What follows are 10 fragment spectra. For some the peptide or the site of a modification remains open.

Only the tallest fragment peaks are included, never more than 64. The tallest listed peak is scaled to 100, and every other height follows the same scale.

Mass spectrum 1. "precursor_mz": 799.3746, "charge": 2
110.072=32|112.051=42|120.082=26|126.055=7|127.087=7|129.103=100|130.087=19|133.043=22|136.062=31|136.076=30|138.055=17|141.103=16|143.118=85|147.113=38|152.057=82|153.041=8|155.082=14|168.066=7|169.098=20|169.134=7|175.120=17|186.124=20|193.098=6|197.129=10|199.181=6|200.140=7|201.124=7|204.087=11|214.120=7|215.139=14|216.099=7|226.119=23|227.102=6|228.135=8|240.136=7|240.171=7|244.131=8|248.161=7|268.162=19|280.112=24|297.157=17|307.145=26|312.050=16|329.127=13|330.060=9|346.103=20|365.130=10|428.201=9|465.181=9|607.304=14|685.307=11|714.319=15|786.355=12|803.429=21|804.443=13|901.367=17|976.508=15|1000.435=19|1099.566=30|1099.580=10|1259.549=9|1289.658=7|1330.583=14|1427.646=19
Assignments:
147.11 → y1 +K
248.16 → y2 +T
786.36 → y7
901.37 → y8 +D
1000.44 → y9 +V
1259.55 → y11 +C[Carbamidomethyl]V
1330.58 → y12 +A
1427.65 → y13 +P
714.32 → y13^2
268.16 → b2 +[Carbamidomethyl]-LP
129.10 → y1-H2O
130.09 → y1-NH3
143.12 → a1
240.17 → a2
216.10 → int(GTG)
329.13 → int(PAC[Carbamidomethyl])
133.04 → Imm-C(cam)
136.08 → Imm-Y
Best match: [Carbamidomethyl]-LPAC[Carbamidomethyl]VVDC[Carbamidomethyl]GTGYTK [moderate, 80%]

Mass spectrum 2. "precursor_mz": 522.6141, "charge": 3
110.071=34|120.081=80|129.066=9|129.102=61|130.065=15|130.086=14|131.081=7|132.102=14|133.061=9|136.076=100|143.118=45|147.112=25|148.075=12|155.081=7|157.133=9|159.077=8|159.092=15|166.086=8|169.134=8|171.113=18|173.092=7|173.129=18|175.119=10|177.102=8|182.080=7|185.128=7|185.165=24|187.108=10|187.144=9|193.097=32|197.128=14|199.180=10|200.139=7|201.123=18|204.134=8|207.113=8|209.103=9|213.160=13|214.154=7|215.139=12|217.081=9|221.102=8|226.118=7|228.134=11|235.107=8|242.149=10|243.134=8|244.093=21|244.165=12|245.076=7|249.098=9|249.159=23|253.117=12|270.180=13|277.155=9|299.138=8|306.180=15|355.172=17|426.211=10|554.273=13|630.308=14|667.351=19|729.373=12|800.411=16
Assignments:
355.17 → y3 +HQA
426.21 → y4 +A
554.27 → y5 +Q
667.35 → y6 +L
630.31 → b6
729.37 → b7 +V
800.41 → b8 +A
110.07 → Imm-H
Best match: SKVDEAVAVLQAHQA [strong, 90%]
Modified residues: none

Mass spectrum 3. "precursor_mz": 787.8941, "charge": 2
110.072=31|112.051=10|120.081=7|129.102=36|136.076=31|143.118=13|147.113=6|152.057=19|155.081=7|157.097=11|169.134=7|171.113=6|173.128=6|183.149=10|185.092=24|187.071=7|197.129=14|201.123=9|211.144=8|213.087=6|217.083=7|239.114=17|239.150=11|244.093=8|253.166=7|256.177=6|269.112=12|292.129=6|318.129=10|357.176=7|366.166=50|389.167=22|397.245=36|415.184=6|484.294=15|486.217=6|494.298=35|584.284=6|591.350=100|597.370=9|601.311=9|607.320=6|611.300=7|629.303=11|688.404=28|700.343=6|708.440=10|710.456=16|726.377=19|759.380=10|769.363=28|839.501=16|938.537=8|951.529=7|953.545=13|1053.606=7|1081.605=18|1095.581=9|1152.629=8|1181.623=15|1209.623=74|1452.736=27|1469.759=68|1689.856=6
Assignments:
269.11 → y2 +SY
366.17 → y3 +P
256.18 → b2 +VR
708.44 → b6
951.53 → b8 +NE
1095.58 → b10 +SG
1209.62 → b11 +N
239.15 → b2-NH3
1181.62 → a11
136.08 → Imm-Y
Best match: VRPEIINESGNPSY [strong, 85%]
Modified residues: none

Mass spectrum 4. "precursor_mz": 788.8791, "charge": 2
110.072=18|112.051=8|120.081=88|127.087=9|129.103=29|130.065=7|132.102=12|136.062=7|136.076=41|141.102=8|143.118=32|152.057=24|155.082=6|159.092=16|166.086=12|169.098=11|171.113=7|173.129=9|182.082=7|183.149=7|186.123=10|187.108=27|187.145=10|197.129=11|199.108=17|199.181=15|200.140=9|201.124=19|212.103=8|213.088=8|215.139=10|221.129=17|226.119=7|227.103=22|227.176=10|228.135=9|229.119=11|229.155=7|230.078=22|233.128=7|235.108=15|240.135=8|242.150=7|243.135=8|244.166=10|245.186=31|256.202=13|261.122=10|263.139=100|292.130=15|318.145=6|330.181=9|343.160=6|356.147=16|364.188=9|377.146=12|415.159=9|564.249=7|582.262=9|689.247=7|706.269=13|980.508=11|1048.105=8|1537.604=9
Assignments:
132.10 → y1 +L
245.19 → y2 +I
230.08 → b2 +DN
377.15 → b3 +F
706.27 → b6 +DDV
227.18 → y2-H2O
689.25 → b6-NH3
120.08 → Imm-F
Best match: DNFDDVVNNADIIL [moderate, 80%]

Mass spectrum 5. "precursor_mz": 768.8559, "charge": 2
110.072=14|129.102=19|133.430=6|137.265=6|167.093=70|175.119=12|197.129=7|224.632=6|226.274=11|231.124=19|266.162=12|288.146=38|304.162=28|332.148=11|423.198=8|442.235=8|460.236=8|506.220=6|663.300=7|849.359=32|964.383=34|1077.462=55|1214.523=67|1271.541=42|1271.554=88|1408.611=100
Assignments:
175.12 → y1 +R
304.16 → y2 +E
663.30 → y5 +TEE
849.36 → y7 +GE
964.38 → y8 +D
1077.46 → y9 +L
1271.55 → y10 +H[Carbamidomethyl]
1408.61 → y11 +H
266.16 → b2 +KH
460.24 → b3 +H[Carbamidomethyl]
442.24 → b3-H2O
332.15 → int(HH[Carbamidomethyl])
423.20 → int(H[Carbamidomethyl]LD)
110.07 → Imm-H
Best match: KHH[Carbamidomethyl]LDGETEEER [moderate, 70%]; else KH[Carbamidomethyl]HLDGETEEER [very weak, 5%]

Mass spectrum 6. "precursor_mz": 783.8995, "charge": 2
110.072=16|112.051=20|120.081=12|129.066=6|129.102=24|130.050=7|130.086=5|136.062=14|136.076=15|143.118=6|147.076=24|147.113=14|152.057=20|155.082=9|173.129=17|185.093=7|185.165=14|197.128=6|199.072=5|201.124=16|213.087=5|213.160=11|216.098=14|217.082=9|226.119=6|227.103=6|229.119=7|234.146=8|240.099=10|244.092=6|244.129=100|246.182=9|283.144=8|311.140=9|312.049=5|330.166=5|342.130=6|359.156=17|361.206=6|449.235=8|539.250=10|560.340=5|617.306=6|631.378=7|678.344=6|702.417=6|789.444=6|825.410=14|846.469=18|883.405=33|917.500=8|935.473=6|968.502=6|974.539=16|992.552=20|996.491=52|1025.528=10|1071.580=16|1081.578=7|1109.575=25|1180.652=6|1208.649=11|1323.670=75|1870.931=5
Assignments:
147.08 → y1 +Q
244.13 → y2 +P
359.16 → y3 +D
617.31 → b5
883.41 → b7 +HE
996.49 → b8 +L
1109.58 → b9 +I
1208.65 → b10 +V
1323.67 → b11 +D
129.07 → y1-H2O
130.05 → y1-NH3
226.12 → y2-H2O
227.10 → y2-NH3
342.13 → y3-NH3
1081.58 → a9
1180.65 → a10
185.09 → int(DP-CO)
185.17 → int(IV-CO)
213.09 → int(DP)
213.16 → int(IV)
110.07 → Imm-H
120.08 → Imm-F
Best match: SRFPEHELIVDPQ [moderate, 80%]; else SFRPEHELIVDPQ [very weak, 15%]

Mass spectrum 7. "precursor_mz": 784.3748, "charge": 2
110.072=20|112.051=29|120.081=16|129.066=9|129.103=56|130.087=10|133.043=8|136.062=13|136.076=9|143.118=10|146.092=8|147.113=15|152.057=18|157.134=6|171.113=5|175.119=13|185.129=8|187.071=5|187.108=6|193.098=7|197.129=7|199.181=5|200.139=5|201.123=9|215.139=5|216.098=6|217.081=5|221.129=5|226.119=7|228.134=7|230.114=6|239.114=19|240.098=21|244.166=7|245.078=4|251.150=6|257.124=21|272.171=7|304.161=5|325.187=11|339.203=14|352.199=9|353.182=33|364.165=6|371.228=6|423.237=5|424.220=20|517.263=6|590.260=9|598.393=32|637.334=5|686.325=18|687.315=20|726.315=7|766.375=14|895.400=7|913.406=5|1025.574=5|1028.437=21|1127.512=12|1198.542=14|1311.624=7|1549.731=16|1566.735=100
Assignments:
147.11 → y1 +K
364.17 → y3 +GC[Carbamidomethyl]
590.26 → y5 +PE
687.32 → y6 +P
913.41 → y8 +EP
1028.44 → y9 +D
1127.51 → y10 +V
1198.54 → y11 +A
1311.62 → y12 +I
257.12 → b2 +QQ
129.10 → y1-H2O
130.09 → y1-NH3
895.40 → y8-H2O
239.11 → b2-H2O
240.10 → b2-NH3
352.20 → b3-H2O
353.18 → b3-NH3
423.24 → b4-H2O
424.22 → b4-NH3
637.33 → b6-H2O
766.38 → b7-H2O
133.04 → Imm-C(cam)
Best match: QQIAVDEPPPEGC[Carbamidomethyl]K [very strong, 99%]
Modified residues: carbamidomethylation on C13

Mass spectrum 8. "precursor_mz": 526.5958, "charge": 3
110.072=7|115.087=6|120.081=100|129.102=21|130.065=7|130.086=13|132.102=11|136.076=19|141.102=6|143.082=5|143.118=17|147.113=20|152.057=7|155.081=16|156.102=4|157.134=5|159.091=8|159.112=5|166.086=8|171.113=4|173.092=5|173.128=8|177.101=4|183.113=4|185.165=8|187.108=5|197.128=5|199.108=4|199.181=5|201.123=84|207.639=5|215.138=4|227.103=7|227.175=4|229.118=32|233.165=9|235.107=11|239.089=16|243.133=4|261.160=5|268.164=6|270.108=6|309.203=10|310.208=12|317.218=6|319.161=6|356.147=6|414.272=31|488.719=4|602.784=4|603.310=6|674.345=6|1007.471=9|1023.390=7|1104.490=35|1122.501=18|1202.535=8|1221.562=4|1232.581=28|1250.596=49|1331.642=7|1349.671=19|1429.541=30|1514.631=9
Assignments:
147.11 → y1 +K
319.16 → y3 +GD
1250.60 → y12
1349.67 → y13 +V
229.12 → b2 +DI
129.10 → y1-H2O
130.09 → y1-NH3
1232.58 → y12-H2O
1331.64 → y13-H2O
201.12 → a2
270.11 → int(PGD)
Best match: DIVPGDIVEIAVGDK with a calcium ion in place of two protons (+37.947 Da); the site is not settled [weak, 40%]

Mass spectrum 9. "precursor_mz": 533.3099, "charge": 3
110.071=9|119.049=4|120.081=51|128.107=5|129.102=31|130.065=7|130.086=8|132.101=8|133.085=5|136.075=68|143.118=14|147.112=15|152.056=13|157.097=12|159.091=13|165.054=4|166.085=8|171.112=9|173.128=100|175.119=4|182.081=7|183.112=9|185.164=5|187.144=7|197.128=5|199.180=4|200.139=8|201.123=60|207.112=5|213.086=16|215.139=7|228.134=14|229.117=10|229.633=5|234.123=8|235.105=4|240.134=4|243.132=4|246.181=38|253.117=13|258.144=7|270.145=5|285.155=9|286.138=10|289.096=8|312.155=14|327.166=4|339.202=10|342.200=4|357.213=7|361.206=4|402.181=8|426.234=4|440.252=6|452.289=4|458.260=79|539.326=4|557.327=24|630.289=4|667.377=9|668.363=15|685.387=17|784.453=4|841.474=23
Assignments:
147.11 → y1 +K
246.18 → y2 +V
361.21 → y3 +D
458.26 → y4 +P
229.63 → y4^2
685.39 → y6 +QV
784.45 → y7 +V
841.47 → y8 +G
201.12 → b2 +SI
357.21 → b4 +VG
557.33 → b6 +LS
129.10 → y1-H2O
130.09 → y1-NH3
440.25 → y4-H2O
667.38 → y6-H2O
668.36 → y6-NH3
183.11 → b2-H2O
339.20 → b4-H2O
452.29 → b5-H2O
173.13 → a2
143.12 → int(GL-CO)
157.10 → int(VG)
171.11 → int(GL)
197.13 → int(VP)
200.14 → int(VQ-CO)
213.09 → int(PD)
228.13 → int(VQ)
240.13 → int(GLS-H2O)
258.14 → int(GLS)
285.16 → int(GVQ)
312.16 → int(VPD)
Best match: SIVGLSSLGVQVPDVK [very strong, 99%]
Modified residues: none

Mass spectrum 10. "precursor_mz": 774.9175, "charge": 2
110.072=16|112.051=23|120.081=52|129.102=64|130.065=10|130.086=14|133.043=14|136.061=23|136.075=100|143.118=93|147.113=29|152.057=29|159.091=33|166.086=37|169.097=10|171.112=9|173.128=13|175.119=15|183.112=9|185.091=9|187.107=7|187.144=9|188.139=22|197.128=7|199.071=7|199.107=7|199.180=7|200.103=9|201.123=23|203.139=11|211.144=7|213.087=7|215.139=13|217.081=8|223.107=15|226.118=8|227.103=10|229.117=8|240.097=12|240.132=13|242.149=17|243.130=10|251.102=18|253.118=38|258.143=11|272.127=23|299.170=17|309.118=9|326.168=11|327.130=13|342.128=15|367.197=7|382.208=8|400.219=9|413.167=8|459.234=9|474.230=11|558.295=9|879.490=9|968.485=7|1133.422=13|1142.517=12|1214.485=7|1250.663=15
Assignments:
147.11 → y1 +K
1250.66 → y10
171.11 → b1 +[Carbamidomethyl]-L
299.17 → b2 +Q
400.22 → b3 +T
129.10 → y1-H2O
130.09 → y1-NH3
258.14 → y2-NH3
382.21 → b3-H2O
143.12 → a1
120.08 → Imm-F
Best match: [Carbamidomethyl]-LQTLKEELDFQK [very weak, 35%]

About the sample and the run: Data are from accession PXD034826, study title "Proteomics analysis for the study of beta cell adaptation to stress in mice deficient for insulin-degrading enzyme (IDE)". Sample organism: Mus musculus. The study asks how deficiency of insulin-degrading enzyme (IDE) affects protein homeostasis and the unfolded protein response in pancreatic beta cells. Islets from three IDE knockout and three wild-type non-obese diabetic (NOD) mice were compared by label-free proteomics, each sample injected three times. Enzymatic digestion was performed using trypsin. Spectrometer: timsTOF. Fragment peaks have been charge-reduced to 1+ wherever their charge could be determined.